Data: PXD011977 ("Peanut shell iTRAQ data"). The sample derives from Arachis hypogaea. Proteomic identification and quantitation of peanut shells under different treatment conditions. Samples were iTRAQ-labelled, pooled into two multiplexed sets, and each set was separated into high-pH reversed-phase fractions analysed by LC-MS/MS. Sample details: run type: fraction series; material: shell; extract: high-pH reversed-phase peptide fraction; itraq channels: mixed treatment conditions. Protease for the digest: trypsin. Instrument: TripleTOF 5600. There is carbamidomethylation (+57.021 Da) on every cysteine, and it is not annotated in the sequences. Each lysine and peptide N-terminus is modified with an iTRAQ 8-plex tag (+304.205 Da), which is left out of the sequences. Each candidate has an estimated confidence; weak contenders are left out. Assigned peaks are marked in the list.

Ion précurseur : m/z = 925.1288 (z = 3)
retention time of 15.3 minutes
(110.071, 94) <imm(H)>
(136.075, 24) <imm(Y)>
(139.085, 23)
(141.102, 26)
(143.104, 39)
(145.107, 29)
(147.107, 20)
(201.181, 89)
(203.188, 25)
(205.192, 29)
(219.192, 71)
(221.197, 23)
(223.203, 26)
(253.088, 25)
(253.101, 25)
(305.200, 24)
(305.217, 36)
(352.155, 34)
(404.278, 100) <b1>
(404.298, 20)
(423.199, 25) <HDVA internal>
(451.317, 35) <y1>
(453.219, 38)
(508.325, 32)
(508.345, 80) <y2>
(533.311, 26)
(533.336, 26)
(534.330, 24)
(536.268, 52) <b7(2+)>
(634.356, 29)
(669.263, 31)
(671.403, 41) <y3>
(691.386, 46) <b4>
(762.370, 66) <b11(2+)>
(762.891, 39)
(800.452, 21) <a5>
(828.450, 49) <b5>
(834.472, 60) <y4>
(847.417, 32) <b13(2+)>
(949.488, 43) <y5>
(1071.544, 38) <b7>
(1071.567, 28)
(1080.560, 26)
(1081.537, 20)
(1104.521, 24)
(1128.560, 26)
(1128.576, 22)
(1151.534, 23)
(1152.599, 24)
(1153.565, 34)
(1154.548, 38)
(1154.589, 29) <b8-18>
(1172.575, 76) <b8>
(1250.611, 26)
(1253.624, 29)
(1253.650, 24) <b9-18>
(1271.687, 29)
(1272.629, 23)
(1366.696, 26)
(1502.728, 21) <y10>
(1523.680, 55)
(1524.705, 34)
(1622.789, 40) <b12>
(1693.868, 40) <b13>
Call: VETGHQDTVHDVAMDYYGK
Estimated probability: 0.99
Chemical formula: C107[13C]14H185N31[15N]2O39S | Neutral mass: 2772.365 Da | Stretches of unproven order: E2-G4, Q6-D7, H10-D11